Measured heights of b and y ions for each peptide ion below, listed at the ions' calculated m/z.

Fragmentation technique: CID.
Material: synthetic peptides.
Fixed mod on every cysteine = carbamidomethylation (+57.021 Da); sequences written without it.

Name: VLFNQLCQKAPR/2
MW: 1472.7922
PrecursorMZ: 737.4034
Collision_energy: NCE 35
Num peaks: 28
213.160 2 b2
272.172 44 y2
343.209 50 y3
360.228 5 b3
380.200 5 y6 2+
436.742 4 y7 2+
471.304 23 y4
474.271 6 b4
500.771 4 y8 2+
557.793 38 y9 2+
566.303 7 b9 2+
599.362 26 y5
602.330 62 b5
631.327 100 y10 2+
650.348 8 b11 2+
687.869 44 y11 2+
715.414 33 b6
759.393 53 y6
872.477 38 y7
875.444 5 b7
1000.536 30 y8
1003.503 10 b8
1114.579 26 y9
1131.598 14 b9
1202.635 52 b10
1261.647 15 y10
1299.688 5 b11
1374.731 1 y11

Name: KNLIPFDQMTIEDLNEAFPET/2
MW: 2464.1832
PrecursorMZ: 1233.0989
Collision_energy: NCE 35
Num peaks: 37
346.161 3 y3
356.229 1 b3
469.313 17 b4
493.229 11 y4
564.266 3 y5
566.366 1 b5
651.350 1 b11 2+
693.309 2 y6
713.434 3 b6
773.385 1 b13 2+
807.352 3 y7
828.461 7 b7
920.436 4 y8
951.469 3 b16 2+
956.520 5 b8
986.988 8 b17 2+
1035.463 4 y9
1060.522 25 b18 2+
1087.560 9 b9
1109.048 3 b19 2+
1164.505 29 y10
1173.570 21 b20 2+
1188.608 100 b10
1277.590 3 y11
1301.692 34 b11
1378.637 2 y12
1430.735 10 b12
1509.678 2 y13
1545.762 7 b13
1637.736 2 y14
1658.846 10 b14
1752.763 1 y15
1772.889 4 b15
1899.832 1 y16
1901.931 6 b16
1972.969 23 b17
1996.884 37 y17

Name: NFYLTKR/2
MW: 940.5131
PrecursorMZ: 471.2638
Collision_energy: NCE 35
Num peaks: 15
175.119 8 y1
259.176 1 y4 2+
262.119 18 b2
303.214 3 y2
340.708 12 y5 2+
384.208 1 b6 2+
404.262 21 y3
414.242 36 y6 2+
425.182 30 b3
517.346 44 y4
538.266 3 b4
639.314 2 b5
680.409 100 y5
767.409 1 b6
827.477 2 y6